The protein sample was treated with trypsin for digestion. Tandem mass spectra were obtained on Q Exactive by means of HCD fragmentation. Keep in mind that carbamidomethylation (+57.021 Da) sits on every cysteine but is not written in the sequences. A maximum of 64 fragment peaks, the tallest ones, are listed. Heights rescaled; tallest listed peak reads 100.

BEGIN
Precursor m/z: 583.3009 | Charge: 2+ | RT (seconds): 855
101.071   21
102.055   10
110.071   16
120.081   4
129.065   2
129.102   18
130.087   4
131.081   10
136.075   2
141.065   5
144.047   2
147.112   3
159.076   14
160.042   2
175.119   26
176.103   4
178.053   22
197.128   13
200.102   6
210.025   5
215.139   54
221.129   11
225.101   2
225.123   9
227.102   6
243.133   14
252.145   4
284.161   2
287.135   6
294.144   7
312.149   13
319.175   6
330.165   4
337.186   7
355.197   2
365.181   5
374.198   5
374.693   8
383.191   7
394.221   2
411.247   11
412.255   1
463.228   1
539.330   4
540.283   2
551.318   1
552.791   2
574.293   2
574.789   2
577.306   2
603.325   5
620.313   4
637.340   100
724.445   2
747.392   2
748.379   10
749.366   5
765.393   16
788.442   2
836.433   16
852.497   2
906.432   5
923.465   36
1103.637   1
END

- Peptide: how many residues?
  It contains 10 residues.

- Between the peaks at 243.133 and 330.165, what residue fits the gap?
  The distance between the peaks is 87.032, which fits the residue mass of serine (S), 87.032.

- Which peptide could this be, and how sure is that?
  ELSAQPEVHR 99%

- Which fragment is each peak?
  y5 637.340 | a2 215.139 | y8 923.465 | y1 175.119 | Imm-Q 101.071 | y6 765.393 | y7 836.433 | Imm-H 110.071 | b2 243.133 | int(SA) 159.076 | b3-H2O 312.149 | y3 411.247 | a1 102.055 | y6-NH3 748.379 | int(SA-CO) 131.081 | b2-H2O 225.123 | y6-NH3(2+) 374.693 | b4-H2O 383.191 | int(SAQ) 287.135 | y5(2+) 319.175 | int(PE) 227.102 | int(AQ) 200.102 | y8-NH3 906.432 | int(SA-H2O) 141.065 | y6-H2O(2+) 374.198 | b3 330.165 | y5-NH3 620.313 | y4 540.283 | parent-NH3(2+) 574.789 | y6-H2O 747.392 | y3-NH3 394.221 | parent-H2O(2+) 574.293 | int(PEVH) 463.228

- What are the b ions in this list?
  b2 and b3.